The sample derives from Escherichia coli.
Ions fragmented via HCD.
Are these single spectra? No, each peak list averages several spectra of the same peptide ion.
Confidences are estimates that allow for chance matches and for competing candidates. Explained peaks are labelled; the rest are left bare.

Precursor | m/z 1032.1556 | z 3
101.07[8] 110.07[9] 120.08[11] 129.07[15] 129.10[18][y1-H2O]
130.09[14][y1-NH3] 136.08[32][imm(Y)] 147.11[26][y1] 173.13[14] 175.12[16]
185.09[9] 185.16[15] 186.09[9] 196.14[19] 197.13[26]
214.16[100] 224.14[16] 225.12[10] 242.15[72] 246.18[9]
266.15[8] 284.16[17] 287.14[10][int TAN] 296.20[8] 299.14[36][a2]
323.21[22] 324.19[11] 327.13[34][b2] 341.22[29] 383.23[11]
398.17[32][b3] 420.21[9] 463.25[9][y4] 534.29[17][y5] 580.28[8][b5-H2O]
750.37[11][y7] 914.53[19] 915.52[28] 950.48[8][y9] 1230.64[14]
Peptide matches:
1) YYAVTVAN[Deamidated]DGTVTMATGATANATVTDANTTK - less likely, 30%
2) YYAVTVANDGTVTMATGATAN[Deamidated]ATVTDANTTK - less likely, 30%
These differ only in where the modification sits.